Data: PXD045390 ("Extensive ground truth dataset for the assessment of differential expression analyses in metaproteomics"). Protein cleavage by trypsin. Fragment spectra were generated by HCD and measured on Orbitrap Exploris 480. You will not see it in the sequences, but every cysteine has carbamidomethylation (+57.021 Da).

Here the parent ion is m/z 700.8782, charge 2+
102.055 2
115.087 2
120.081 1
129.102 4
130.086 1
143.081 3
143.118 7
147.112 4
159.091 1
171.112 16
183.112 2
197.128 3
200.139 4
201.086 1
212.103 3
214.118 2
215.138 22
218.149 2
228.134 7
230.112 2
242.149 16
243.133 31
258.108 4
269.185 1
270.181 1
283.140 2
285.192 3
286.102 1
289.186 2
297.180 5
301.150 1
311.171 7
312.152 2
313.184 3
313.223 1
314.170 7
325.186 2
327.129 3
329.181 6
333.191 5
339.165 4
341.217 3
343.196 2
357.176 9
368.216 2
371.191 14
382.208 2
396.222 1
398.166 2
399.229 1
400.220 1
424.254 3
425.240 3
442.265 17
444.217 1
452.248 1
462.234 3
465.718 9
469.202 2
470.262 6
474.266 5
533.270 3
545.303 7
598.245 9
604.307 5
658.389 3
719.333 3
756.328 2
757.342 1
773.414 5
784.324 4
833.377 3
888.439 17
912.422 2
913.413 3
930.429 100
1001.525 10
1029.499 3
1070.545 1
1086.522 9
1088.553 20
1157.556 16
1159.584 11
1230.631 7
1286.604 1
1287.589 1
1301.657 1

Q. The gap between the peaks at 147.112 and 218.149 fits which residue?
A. The spacing of 71.037 matches alanine (A), whose residue mass is 71.037.

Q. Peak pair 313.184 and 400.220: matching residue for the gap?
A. The difference is 87.036, which corresponds to serine (S), residue mass 87.032.

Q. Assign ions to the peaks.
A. 147.112 [y1]; 218.149 [y2]; 289.186 [y3]; 474.266 [y5]; 545.303 [y6]; 658.389 [y7]; 773.414 [y8]; 888.439 [y9]; 1001.525 [y10]; 1088.553 [y11]; 1159.584 [y12]; 1230.631 [y13]; 1301.657 [y14]; 171.112 [b2]; 242.149 [b3]; 313.184 [b4]; 400.220 [b5]; 129.102 [y1-H2O]; 130.086 [y1-NH3]; 200.139 [y2-H2O]; 1070.545 [y11-H2O]; 382.208 [b5-H2O]; 143.118 [a2]; 285.192 [a4]; 212.103 [AAS-H2O internal]; 214.118 [AAA internal]; 230.112 [AAS internal]; 301.150 [AAAS internal]; 343.196 [AASL internal]; 357.176 [DIAG internal]

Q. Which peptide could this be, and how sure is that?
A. VAAASLDDIAGQAAK, very likely
Probably co-isolated: LEAGVPNDAAEWK (2+, m/z 700.35): 243.133 [b2]; 314.170 [b3]; 333.191 [y2]; 371.191 [b4]; 462.234 [y3]; 470.262 [b5]; 533.270 [y4]; 604.307 [y5]; 719.333 [y6]; 833.377 [y7]; 930.429 [y8]; 1029.499 [y9]; 1086.522 [y10]; 1157.556 [y11]; 1286.604 [y12]